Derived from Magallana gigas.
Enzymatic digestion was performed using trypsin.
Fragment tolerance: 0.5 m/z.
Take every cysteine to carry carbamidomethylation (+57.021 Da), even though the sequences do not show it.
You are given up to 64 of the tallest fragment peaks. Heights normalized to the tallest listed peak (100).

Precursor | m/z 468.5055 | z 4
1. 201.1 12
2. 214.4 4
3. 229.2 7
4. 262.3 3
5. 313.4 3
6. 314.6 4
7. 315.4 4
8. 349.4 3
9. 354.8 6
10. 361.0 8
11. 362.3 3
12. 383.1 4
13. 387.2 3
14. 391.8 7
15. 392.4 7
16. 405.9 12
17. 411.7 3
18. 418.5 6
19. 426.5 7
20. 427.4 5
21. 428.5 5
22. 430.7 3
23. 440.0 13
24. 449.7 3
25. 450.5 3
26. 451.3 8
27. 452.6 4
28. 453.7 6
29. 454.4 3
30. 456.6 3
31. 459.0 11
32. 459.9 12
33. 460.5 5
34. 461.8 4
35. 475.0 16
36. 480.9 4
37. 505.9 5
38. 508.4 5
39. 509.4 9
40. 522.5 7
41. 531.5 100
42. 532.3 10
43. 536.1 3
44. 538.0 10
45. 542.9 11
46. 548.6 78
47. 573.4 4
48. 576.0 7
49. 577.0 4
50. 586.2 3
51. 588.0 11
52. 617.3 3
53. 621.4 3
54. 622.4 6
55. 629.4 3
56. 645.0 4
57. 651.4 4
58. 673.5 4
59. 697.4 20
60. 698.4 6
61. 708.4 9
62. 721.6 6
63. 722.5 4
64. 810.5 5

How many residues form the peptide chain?
16 residues in total.

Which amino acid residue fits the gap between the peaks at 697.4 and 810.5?
The two peaks differ by 113.1; this matches leucine or isoleucine (L/I), residue mass 113.1.

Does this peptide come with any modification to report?
No reportable modification.

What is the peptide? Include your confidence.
{"DLKPENILLDHEGHIK": 0.99}

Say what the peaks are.
201.1 = a2, 229.2 = b2, 405.9 = b7^2, 475.0 = y8^2, 531.5 = y9^2, 538.0 = b14^3, 548.6 = y14^3, 588.0 = y10^2, 697.4 = b6, 698.4 = b6 13C, 810.5 = b7

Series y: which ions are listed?
y8, y9, y10 and y14.

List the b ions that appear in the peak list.
b2, b6, b7 and b14.

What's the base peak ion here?
That's y9^2 at m/z 531.5, in other words the last 9 residues (LLDHEGHIK), charge 2+.